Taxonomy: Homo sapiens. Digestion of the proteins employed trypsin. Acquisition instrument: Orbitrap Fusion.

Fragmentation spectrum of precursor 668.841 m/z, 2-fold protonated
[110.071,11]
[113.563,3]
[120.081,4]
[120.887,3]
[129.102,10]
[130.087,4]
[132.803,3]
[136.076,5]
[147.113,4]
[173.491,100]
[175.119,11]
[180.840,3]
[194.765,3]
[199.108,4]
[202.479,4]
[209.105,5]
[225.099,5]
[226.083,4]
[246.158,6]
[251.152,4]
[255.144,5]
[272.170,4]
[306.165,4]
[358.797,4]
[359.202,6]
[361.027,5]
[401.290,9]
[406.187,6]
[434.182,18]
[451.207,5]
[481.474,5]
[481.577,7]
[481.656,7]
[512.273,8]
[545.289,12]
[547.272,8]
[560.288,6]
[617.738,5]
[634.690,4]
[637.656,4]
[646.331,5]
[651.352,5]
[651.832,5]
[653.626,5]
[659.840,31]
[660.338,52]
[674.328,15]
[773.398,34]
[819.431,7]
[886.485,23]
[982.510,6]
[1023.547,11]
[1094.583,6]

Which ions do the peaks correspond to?
y1 +R at 175.119 | y2 +P at 272.170 | y3 +S at 359.202 | y4 +W at 545.289 | y5 +E at 674.328 | y6 +V at 773.398 | y7 +I at 886.485 | y8 +H at 1023.547 | y8^2 at 512.273 | y9 +A at 1094.583 | b4 at 451.207 | y2-17 at 255.144 | b2-18 at 225.099 | b2-17 at 226.083 | b4-17 at 434.182 | b5-17 at 547.272 | b6-17 at 646.331 | p-18^2 at 659.840 | p-17^2 at 660.338 | internal AH at 209.105 | internal HI at 251.152 | H immonium at 110.071

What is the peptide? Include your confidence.
QNAHIVEWSPR (99%)

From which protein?
p21-activated protein kinase-interacting protein 1 (PAK1IP1, Q9NWT1), residues 165 to 175.

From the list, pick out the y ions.
y1, y2, y3, y4, y5, y6, y7, y8 and y9.

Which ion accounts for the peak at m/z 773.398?
Assignment for m/z 773.398: y6, i.e. the last 6 residues (VEWSPR), charge 1+.